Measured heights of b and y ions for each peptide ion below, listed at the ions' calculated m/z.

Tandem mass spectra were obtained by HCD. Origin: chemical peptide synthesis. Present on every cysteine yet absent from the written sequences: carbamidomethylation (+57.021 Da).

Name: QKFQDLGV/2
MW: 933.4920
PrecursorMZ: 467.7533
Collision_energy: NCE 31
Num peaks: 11
118.086 64 y_1
175.108 100 y_2
257.161 3 b_2
288.192 4 y_3
324.161 7 b_5(2+)
404.229 15 b_3
532.288 4 b_4
647.315 18 b_5
760.399 4 b_6
806.441 6 y_7
817.420 4 b_7

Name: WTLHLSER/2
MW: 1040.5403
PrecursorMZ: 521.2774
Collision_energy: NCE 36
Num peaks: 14
175.119 46 y_1
288.134 17 b_2
304.162 6 y_2
321.172 88 y_5(2+)
377.714 17 y_6(2+)
391.194 55 y_3
428.238 16 y_7(2+)
504.278 100 y_4
538.277 3 b_4
641.337 96 y_5
651.361 1 b_5
738.393 1 b_6
754.421 80 y_6
855.468 50 y_7

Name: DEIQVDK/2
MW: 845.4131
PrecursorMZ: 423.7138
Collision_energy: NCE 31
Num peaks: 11
147.113 38 y_1
245.077 99 b_2
245.137 2 y_4(2+)
262.140 69 y_2
301.679 4 y_5(2+)
358.161 6 b_3
361.208 71 y_3
486.219 1 b_4
489.267 60 y_4
602.351 100 y_5
731.393 4 y_6

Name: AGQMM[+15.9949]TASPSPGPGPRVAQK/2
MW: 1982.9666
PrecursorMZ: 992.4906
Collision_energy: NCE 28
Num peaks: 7
794.317 20 b_8
864.432 20 y_17(2+)
919.438 20 b_19(2+)
1006.579 40 y_10
1190.664 100 y_12
1277.696 60 y_13
1348.733 20 y_14

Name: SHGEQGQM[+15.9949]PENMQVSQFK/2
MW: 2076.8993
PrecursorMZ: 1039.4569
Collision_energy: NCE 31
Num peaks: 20
147.113 6 y_1
225.098 80 b_2
282.120 28 b_3
294.181 28 y_2
411.162 40 b_4
509.272 70 y_4
539.221 34 b_5
596.242 10 b_6
608.340 30 y_5
671.761 6 b_12(2+)
724.301 40 b_7
735.790 12 b_13(2+)
736.399 10 y_6
867.439 18 y_7
871.336 56 b_8
981.482 24 y_8
995.941 18 y_17(2+)
1097.432 8 b_10
1207.578 100 y_10
1354.613 8 y_11

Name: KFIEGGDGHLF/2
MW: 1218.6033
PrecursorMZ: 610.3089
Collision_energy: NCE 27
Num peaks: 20
166.086 12 y_1
276.171 11 b_2
279.170 14 y_2
389.255 11 b_3
416.229 5 y_3
471.227 100 b_9(2+)
473.251 8 y_4
518.297 3 b_4
527.769 38 b_10(2+)
588.278 4 y_5
632.340 1 b_6
645.299 4 y_6
702.321 21 y_7
747.367 6 b_7
804.389 12 b_8
831.363 22 y_8
941.448 32 b_9
944.447 31 y_9
1054.532 2 b_10
1091.516 23 y_10

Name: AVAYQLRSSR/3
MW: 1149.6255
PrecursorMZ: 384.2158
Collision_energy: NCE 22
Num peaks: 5
171.113 6 b_2
373.717 1 y_6(2+)
455.249 8 y_7(2+)
490.767 100 y_8(2+)
540.301 5 y_9(2+)

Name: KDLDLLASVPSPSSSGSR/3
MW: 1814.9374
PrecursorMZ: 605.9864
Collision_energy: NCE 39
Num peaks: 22
175.119 21 y_1
244.129 7 b_2
262.151 2 y_2
319.172 3 y_3
339.164 40 y_7(2+)
349.708 3 b_6(2+)
357.213 9 b_3
382.680 4 y_8(2+)
406.204 7 y_4
431.207 4 y_9(2+)
472.240 14 b_4
493.237 19 y_5
570.319 4 b_11(2+)
580.269 33 y_6
585.324 38 b_5
677.321 68 y_7
698.408 20 b_6
764.353 26 y_8
769.445 10 b_7
856.477 10 b_8
861.406 100 y_9
955.546 3 b_9

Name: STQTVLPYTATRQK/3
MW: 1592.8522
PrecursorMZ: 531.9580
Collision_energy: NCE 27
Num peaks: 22
147.113 4 y_1
189.087 33 b_2
302.182 2 y_5(2+)
317.146 4 b_3
352.706 5 y_6(2+)
418.193 6 b_4
431.272 2 y_3
434.238 2 y_7(2+)
482.764 100 y_8(2+)
517.262 2 b_5
539.306 58 y_9(2+)
588.840 29 y_10(2+)
603.357 10 y_5
630.346 9 b_6
639.364 71 y_11(2+)
703.394 52 y_12(2+)
704.405 32 y_6
753.917 2 y_13(2+)
867.468 6 y_7
964.521 44 y_8
1077.605 7 y_9
1176.674 2 y_10

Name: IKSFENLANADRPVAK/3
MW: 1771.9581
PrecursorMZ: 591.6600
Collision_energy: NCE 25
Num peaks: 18
147.113 3 y_1
218.150 1 y_2
242.186 14 b_2
285.690 2 y_5(2+)
329.218 2 b_3
435.743 1 y_8(2+)
471.262 1 y_9(2+)
570.372 1 y_5
584.825 4 y_11(2+)
649.347 4 y_12(2+)
722.881 9 y_13(2+)
756.436 1 y_7
766.397 100 y_14(2+)
778.415 1 b_14(2+)
813.934 4 b_15(2+)
830.444 6 y_15(2+)
870.479 3 y_8
941.516 2 y_9

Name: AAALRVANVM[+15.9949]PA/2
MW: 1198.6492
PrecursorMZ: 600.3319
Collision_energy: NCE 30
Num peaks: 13
143.081 2 b_2
187.108 100 y_2
214.119 2 b_3
334.143 11 y_3
384.230 6 b_8(2+)
433.764 8 b_9(2+)
483.304 3 b_5
507.282 4 b_10(2+)
582.372 2 b_6
653.409 6 b_7
767.452 15 b_8
866.521 24 b_9
1013.556 63 b_10

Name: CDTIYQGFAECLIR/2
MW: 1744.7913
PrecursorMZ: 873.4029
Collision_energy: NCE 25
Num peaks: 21
175.119 11 y_1
276.065 19 b_2
288.203 5 y_2
377.113 47 b_3
401.287 2 y_3
490.197 23 b_4
561.318 12 y_4
628.808 5 y_10(2+)
653.260 12 b_5
690.360 12 y_5
735.874 1 y_12(2+)
761.397 25 y_6
781.319 8 b_6
838.340 3 b_7
908.466 15 y_7
965.487 83 y_8
985.408 3 b_8
1093.546 57 y_9
1256.609 100 y_10
1369.693 17 y_11
1470.741 8 y_12

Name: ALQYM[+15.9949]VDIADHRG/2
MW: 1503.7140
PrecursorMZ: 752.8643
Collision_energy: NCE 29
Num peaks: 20
185.128 26 b_2
232.140 8 y_2
313.187 46 b_3
369.199 100 y_3
476.250 11 b_4
484.226 18 y_4
515.243 8 y_9(2+)
555.263 35 y_5
596.774 18 y_10(2+)
660.804 16 y_11(2+)
668.347 30 y_6
717.346 7 y_12(2+)
722.354 9 b_6
783.374 48 y_7
837.381 8 b_7
882.443 39 y_8
950.465 4 b_8
1029.478 24 y_9
1192.542 32 y_10
1320.600 7 y_11